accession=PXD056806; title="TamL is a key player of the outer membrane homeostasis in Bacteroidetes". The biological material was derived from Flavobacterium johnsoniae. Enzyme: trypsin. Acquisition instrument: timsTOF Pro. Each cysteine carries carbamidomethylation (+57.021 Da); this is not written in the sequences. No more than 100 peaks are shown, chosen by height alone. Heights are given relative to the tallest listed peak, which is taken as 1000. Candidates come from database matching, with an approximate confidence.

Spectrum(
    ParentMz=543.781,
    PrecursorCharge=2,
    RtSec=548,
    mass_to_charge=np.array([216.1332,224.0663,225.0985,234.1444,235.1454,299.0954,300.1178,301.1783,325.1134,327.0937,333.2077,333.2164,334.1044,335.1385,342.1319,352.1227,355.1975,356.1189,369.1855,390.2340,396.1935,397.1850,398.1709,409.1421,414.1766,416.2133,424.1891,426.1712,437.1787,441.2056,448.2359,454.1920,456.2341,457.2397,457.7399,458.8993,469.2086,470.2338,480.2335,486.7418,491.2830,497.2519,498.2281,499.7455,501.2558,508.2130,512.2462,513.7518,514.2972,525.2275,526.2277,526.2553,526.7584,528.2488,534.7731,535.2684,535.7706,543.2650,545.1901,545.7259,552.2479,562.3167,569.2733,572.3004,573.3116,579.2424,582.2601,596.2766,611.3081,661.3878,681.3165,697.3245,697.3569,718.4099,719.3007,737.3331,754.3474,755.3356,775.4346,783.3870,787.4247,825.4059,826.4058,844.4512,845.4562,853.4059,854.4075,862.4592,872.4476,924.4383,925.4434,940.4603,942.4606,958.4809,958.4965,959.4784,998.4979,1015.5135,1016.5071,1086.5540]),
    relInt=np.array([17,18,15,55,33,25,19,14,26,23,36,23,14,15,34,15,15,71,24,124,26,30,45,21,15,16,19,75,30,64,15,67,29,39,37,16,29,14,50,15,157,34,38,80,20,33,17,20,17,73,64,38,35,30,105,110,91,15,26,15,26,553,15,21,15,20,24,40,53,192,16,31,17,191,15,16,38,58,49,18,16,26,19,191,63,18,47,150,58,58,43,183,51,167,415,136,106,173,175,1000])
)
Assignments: 234.1444 (y2 +SK); 333.2164 (y3 +V); 390.2340 (y4 +G); 491.2830 (y5 +T); 562.3167 (y6 +A); 661.3878 (y7 +V); 718.4099 (y8 +G); 775.4346 (y9 +G); 844.4512 (y10 +S(-18.01)); 958.4965 (y11 +N); 1015.5135 (y12 +G); 426.1712 (b6); 596.2766 (b8 +VA); 697.3245 (b9 +T); 754.3474 (b10 +G); 853.4059 (b11 +V); 940.4603 (b12 +S); 216.1332 (y2-H2O); 998.4979 (y12-NH3); 499.7455 (y12-NH3 2+); 225.0985 (b3-H2O); 352.1227 (b5-NH3); 409.1421 (b6-NH3); 508.2130 (b7-NH3); 579.2424 (b8-NH3); 534.7731 (precursor-H2O 2+); 535.2684 (precursor-NH3 2+); 1086.5540 (precursor); 535.7706 (precursor-NH3 2+ isotope); 845.4562 (y10 isotope)
Possible peptides: {"AGNS(-18.01)GGVATGVSK": "65%"}
Precursor neutral mass: 1085.547 Da